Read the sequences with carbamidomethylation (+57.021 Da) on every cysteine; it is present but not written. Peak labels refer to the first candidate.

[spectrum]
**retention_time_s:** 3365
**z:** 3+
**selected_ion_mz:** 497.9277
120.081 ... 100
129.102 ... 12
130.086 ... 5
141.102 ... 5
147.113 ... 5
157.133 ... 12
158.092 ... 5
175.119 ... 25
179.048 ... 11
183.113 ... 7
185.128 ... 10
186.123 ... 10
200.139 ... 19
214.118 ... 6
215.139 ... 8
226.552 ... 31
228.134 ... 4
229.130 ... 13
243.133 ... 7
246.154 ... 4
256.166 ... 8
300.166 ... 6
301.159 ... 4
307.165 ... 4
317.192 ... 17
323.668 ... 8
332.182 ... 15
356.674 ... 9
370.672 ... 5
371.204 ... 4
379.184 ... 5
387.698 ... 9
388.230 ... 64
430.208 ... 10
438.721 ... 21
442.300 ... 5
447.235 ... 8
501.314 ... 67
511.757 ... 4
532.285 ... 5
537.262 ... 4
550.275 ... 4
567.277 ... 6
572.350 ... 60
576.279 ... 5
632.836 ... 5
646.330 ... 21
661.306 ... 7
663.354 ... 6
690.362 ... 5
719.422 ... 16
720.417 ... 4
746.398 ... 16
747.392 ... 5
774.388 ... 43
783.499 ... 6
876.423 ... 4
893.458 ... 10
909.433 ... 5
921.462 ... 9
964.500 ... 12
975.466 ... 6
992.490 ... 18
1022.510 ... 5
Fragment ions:
* 120.081 = immonium F
* 129.102 = y1-H2O
* 130.086 = y1-NH3
* 147.113 = y1
* 200.139 = a2
* 228.134 = b2
* 511.757 = y8²⁺
* 537.262 = y4
* 567.277 = y9-H2O²⁺
* 576.279 = y9²⁺
* 632.836 = y10²⁺
* 909.433 = y7
* 1022.510 = y8
Proposed sequence: NLIELDEKNFEK [very high, 99%]
Modifications: none
Molecular formula: C66H106N16O23
Calculated mass: 1490.7617 Da
Precursor mass error: -0.3 ppm
Share of listed intensity explained: 21%
Cleavages seen: 6 of 11
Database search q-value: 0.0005
Protein's organism: Fervidobacterium pennivorans
Precursor neutral mass: 1490.761 Da
Order not shown by the fragments: N1-L2, D6-K8, N9-E11
Likely interfering peptide: LDRFNQFAIAAAR, charge 3, m/z 498.27; its peaks: y1 175.119, y2 246.154, y3 317.192, y4 388.230, y5 501.314, b4 532.285, y6 572.350, b5 646.330, b6 774.388, b8 992.490

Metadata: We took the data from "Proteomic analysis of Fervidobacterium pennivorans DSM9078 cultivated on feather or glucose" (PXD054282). Species of origin: Fervidobacterium pennivorans DSM 9078. Recorded for this sample: strain: DSM 9078; genome: CP003260. Enzymatic digestion was performed using trypsin. Measurements were performed with Orbitrap Exploris 480 as the instrument.